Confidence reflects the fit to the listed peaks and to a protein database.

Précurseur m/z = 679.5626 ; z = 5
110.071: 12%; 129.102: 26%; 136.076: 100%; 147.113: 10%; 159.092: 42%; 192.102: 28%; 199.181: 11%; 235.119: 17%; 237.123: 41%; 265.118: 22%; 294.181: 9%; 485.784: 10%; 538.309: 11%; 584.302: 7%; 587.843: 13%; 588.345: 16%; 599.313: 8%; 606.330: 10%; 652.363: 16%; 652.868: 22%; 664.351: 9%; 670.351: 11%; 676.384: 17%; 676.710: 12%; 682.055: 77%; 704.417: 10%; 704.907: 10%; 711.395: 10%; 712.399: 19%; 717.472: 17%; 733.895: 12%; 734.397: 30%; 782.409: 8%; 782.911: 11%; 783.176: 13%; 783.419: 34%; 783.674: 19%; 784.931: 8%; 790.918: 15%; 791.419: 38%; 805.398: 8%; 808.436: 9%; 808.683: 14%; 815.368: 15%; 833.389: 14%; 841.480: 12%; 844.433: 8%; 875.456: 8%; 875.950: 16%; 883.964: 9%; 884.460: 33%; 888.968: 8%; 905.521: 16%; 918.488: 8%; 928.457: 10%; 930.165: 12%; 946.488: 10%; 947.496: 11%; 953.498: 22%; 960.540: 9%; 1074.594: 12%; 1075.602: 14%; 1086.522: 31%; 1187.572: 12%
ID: YTGTIASGHYAIDPHKIFPIHNGADPVKVFK (0.90)
PTMs: none | Molecular formula: C159H237N41O42 | Monoisotopic mass: 3392.7670 Da | Precursor mass error: +2.8 ppm | Share of listed intensity explained: 38% | Source protein: starch synthase (Amuc_1869, B2UN72) | Location: 219-249 | Measured neutral mass: 3392.777 Da | Residues the ladder does not order: Y1-T2, G3-I5, A6-D13, P14-H15, P19-I20, G23-D25, P26-V29
Assigned peaks:
- Y immonium, 136.076
- y18^3, 682.055
- a2, 237.123
- y1-18, 129.102
- y26^3, 953.498
- b2, 265.118
- y6, 717.472
- y16^2, 905.521
- y10 iso1, 1075.602
- H immonium, 110.071
- y10, 1074.594
- y15^2, 841.480
- y13^2, 711.395
- y1, 147.113
- y11^2, 606.330
- y2, 294.181
- y9, 960.540
- y14^2, 784.931

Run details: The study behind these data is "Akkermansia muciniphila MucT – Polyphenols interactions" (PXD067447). Taxonomy: Akkermansia muciniphila ATCC BAA-835. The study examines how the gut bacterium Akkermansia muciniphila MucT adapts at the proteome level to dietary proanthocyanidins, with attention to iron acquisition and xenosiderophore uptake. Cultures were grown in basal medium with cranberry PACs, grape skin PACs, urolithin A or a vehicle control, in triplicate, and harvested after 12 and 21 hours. Recorded for this sample: strain: MucT (ATCC BAA-835); material: cells; medium: basal medium; treatment: vehicle control; time: 21 h. Proteins were digested with trypsin. Note that the data were acquired on Orbitrap Exploris 480 with HCD fragmentation.